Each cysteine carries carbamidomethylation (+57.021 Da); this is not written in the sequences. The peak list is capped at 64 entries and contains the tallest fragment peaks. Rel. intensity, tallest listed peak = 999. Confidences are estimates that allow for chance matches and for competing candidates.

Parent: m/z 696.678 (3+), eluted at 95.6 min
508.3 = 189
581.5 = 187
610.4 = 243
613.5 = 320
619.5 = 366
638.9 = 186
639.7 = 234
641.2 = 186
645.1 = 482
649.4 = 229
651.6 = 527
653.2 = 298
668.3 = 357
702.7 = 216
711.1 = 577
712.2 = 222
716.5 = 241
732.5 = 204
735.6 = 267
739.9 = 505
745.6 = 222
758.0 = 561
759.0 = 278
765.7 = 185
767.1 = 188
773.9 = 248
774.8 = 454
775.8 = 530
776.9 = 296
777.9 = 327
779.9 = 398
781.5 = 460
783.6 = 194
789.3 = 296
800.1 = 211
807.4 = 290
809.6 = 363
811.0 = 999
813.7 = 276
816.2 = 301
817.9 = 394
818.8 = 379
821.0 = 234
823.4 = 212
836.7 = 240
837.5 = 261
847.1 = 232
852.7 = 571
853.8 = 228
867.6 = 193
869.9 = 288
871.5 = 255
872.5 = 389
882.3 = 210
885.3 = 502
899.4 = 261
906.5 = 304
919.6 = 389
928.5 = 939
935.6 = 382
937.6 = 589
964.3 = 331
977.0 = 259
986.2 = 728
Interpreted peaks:
y8: 906.5
y14++: 758.0
y15++ +V: 807.4
y17++ +ME: 937.6
b15++: 821.0
b16++ +K: 885.3
b17++ +T: 935.6
b18++ +T: 986.2
Putative peptide: DVMEVNPLLGNEEEAKTTV
Certainty: very likely, 90%
Chemical formula: C88H146N22O34S; Calculated monoisotopic mass: 2087.0093 Da; Explained intensity: 16%; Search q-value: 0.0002; Protein's organism: Schizosaccharomyces pombe; Order not fixed by the main ion series: D1-V2, M3-E4, N6-N11, E12-A15

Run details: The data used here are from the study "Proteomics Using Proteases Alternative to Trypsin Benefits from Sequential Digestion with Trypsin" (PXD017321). Sample: Schizosaccharomyces pombe OY26. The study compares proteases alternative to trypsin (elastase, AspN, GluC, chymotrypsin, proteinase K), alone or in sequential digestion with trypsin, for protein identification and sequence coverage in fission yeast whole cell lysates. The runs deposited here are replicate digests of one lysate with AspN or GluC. Conditions of this sample: strain: oy26; material: whole cell lysate; extract: in-gel digest with AspN. Peptides were produced with Asp-N as the protease. Fragmentation was carried out by CID, with LTQ Orbitrap Elite as the instrument. Fragment m/z values are accurate only to about 0.5.